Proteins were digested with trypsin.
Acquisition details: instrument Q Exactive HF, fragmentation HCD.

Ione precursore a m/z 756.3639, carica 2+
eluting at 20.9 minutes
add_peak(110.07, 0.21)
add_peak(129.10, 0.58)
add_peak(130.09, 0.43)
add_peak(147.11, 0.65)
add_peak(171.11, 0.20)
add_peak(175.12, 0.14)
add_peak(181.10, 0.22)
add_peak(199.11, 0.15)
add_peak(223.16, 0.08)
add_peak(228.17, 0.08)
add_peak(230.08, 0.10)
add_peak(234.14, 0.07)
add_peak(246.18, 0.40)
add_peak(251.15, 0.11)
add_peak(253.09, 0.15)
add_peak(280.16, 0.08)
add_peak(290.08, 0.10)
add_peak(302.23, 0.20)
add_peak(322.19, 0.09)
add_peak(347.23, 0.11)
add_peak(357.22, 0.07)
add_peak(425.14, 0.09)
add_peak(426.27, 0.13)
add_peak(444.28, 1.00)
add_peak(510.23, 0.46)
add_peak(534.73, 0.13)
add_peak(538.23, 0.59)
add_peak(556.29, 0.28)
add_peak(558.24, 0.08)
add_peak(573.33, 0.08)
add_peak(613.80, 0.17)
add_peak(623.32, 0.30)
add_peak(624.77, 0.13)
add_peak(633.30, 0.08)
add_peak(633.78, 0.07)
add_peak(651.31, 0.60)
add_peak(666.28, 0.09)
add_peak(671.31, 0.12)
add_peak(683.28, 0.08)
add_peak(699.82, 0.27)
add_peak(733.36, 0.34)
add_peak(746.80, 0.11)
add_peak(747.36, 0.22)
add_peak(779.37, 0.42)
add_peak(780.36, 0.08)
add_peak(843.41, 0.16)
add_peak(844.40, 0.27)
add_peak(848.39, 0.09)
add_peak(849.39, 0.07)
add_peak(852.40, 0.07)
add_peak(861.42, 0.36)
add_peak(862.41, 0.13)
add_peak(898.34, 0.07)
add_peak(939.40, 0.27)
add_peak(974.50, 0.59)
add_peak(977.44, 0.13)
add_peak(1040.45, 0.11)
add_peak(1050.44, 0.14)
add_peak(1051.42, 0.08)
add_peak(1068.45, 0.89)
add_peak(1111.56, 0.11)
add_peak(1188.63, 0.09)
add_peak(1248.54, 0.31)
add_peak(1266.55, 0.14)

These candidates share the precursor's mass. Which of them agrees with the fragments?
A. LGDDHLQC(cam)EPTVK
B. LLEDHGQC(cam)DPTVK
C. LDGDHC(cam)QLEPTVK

Result: A, LGDDHLQC(cam)EPTVK. Tally of matched b and y ions: 22 for A, 9 for B and 16 for C.

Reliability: confident, 99%
Fragment annotation:
ion	m/z
imm H	110.07
y1-H2O	129.10
y1-NH3	130.09
y1	147.11
b2	171.11
PT-H2O internal	181.10
PT internal	199.11
HL-CO internal	223.16
y2-H2O	228.17
y2	246.18
HL internal	251.15
DH internal	253.09
C(cam)E internal	290.08
y3	347.23
GDDH internal	425.14
y4-H2O	426.27
y4	444.28
a5	510.23
b9^2	534.73
b5	538.23
y9^2	556.29
y5	573.33
y10^2	613.80
a6	623.32
b11-H2O^2	624.77
b6-H2O	633.30
b11^2	633.78
b6	651.31
y11^2	671.31
y12^2	699.82
y6	733.36
p-H2O^2	747.36
b7	779.37
y7-H2O	843.41
y7-NH3	844.40
y7	861.42
b8	939.40
y8	974.50
a9	1040.45
b9-H2O	1050.44
b9-NH3	1051.42
b9	1068.45
y9	1111.56
b11-H2O	1248.54
b11	1266.55